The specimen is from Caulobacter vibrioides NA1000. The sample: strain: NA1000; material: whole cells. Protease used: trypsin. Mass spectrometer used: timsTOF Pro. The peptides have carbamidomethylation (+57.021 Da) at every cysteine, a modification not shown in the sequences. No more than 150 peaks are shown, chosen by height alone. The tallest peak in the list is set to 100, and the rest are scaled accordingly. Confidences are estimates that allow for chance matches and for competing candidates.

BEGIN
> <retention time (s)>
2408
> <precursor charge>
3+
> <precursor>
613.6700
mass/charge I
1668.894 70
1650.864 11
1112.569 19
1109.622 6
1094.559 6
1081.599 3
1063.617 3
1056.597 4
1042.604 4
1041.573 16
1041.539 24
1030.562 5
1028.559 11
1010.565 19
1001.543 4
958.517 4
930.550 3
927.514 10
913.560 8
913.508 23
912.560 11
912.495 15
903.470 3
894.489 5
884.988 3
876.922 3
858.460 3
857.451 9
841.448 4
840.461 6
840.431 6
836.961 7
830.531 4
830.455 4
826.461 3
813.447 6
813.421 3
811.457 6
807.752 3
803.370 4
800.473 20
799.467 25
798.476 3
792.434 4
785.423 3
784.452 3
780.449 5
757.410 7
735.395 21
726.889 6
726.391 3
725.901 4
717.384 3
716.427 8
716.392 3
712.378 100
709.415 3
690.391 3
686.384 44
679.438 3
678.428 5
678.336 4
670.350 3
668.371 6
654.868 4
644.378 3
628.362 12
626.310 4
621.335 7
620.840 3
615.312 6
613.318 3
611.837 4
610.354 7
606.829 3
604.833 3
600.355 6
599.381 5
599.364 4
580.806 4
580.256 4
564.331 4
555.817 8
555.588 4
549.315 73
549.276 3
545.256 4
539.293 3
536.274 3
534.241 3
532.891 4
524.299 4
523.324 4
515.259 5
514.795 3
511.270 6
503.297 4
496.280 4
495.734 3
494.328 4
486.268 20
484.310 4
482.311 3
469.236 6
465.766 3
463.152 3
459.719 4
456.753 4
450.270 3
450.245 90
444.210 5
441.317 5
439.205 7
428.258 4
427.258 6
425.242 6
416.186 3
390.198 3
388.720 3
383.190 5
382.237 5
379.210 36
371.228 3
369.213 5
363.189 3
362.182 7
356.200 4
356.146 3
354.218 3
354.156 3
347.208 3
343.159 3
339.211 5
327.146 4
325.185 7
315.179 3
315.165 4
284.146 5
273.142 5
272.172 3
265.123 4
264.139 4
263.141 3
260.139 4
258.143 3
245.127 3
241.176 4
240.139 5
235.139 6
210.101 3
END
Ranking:
#1 AVSLIDKAETVYVAGFR, very high, 99%
PTMs: none
Formula: C84H135N21O25
Calculated monoisotopic mass: 1837.9938 Da
Matched intensity: 50%
Protein match: Transcriptional regulator IolR (iolR, A0A0H3C954)
Position in protein: 145-161
Observed mass: 1837.988 Da
Order taken from the database: A1-V2, G15-R17
Fragment ions: 240.14 = b3-H2O+ | 258.14 = b3+ | 263.14 = internal VY | 315.17 = internal DKA | 362.18 = y3-NH3+ | 363.19 = y3-NH3+ M+1 | 371.23 = b4+ | 379.21 = y3+ | 444.21 = internal DKAE | 450.25 = y4+ | 456.75 = y8++ | 484.31 = b5+ | 549.32 = y5+ | 611.84 = y11-H2O++ | 620.84 = y11++ | 686.38 = b13-H2O++ | 709.42 = b7-H2O+ | 712.38 = y6+ | 725.90 = y13-H2O++ | 726.39 = y13-NH3++ | 780.45 = b8-H2O+ | 798.48 = b8+ | 811.46 = y7+ | 894.49 = y8-H2O+ | 912.50 = y8+ | 927.51 = b9+ | 1010.57 = b10-H2O+ | 1028.56 = b10+ | 1041.54 = y9+ | 1094.56 = y10-H2O+ | 1109.62 = b11-H2O+ | 1112.57 = y10+ | 1650.86 = y15-H2O+ | 1668.89 = y15+